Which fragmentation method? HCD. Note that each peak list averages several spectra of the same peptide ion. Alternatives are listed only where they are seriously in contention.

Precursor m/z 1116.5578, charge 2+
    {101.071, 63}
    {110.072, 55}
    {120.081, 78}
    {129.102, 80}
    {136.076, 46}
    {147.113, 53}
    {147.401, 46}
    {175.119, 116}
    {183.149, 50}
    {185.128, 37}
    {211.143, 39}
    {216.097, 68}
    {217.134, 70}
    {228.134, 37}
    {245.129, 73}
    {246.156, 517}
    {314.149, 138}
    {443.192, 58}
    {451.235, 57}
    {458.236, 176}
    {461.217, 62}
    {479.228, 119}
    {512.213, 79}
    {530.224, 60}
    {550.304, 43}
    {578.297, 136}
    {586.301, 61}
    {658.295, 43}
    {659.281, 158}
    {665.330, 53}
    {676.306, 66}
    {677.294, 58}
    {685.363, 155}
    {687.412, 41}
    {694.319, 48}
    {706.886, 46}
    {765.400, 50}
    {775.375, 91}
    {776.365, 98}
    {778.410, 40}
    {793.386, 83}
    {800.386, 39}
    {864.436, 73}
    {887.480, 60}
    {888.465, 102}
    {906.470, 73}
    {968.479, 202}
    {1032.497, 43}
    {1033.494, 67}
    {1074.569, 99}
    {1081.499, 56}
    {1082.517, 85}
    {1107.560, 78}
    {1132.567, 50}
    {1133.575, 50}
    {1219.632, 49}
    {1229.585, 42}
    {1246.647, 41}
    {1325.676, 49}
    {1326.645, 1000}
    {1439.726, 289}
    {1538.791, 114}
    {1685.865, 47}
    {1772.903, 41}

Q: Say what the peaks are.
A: a1 (101.071); Imm-F (120.081); y1 (175.119); internal LP-CO (183.149); internal LP (211.143); b2 (216.097); internal PF-CO (217.134); internal VQ (228.134); internal PF (245.129); y2 (246.156); b4-NH3 (443.192); y4 (458.236); internal PFSF (479.228); b5-NH3 (530.224); internal PFSFV (578.297); b6-H2O (676.306); b6-NH3 (677.294); y6 (685.363); b6 (694.319); a7 (765.400); b7-H2O (775.375); b7-NH3 (776.365); b7 (793.386); y7 (800.386); b8-H2O (888.465); b8 (906.470); y9 (968.479); y10 (1082.517); prec-H2O++ (1107.560); b10-NH3 (1133.575); y11 (1229.585); y12 (1326.645); y13 (1439.726); y14 (1538.791); y15 (1685.865); y16 (1772.903)

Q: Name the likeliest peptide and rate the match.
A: QSPFSFVLPFNPADVQPN[Deamidated]AR [0.99]

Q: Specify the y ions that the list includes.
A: y1, y2, y4, y6, y7, y9, y10, y11, y12, y13, y14, y15 and y16.